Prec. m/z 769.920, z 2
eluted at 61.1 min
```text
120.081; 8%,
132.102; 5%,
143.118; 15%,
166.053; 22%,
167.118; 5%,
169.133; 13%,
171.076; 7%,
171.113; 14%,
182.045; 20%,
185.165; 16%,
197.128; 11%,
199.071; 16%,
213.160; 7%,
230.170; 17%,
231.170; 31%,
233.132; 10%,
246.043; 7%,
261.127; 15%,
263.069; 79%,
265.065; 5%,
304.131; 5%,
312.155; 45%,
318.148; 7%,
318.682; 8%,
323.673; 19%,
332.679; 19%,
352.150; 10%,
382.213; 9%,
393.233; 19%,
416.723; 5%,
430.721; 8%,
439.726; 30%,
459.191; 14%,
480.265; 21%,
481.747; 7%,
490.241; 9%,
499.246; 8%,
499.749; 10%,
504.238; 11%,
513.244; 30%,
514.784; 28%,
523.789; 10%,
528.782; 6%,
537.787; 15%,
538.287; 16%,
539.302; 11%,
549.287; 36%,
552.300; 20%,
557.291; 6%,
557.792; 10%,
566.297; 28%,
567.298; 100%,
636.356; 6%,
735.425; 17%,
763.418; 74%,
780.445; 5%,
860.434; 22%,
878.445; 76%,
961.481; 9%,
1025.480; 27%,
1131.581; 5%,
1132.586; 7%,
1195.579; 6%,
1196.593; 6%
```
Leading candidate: (+229.16)-YSSPVDM(+15.99)LGIVL
Certainty: 99%
Other candidates: none
Modifications: a TMT 6/10/11-plex tag on the N-terminus and oxidation on M7
Theoretical neutral mass: 1537.8265 Da
Backbone bonds with an ion: 9 of 11
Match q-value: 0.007
Species: Mus musculus
Termini: one end was not made by the enzyme
What each peak is:
y1	132.102
y2-18	213.160
whole tag	230.170
y2	231.170
PVD internal	312.155
M(+15.99)LG internal	318.148
b1	393.233
PVDM(+15.99) internal	459.191
b2	480.265
a3	539.302
b3-18	549.287
b3	567.298
a5	735.425
b5	763.418
b6-18	860.434
b6	878.445
b7-64	961.481
b7	1025.480
b9-64	1131.581
b9-64 isotope	1132.586
b9	1195.579
b9 isotope	1196.593

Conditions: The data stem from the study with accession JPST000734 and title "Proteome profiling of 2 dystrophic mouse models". The sample was taken from Mus musculus. The sample: strain: C57BL/6 background; material: tibialis anterior muscle; health: mixed: healthy and Duchenne muscular dystrophy models; time: 16 weeks of age; multiplexed genotypes: wild type, mdx, mdx52 (3 mice each); fraction: IEF fraction 08. The protein sample was treated with trypsin for digestion. Measured on Q Exactive (HCD).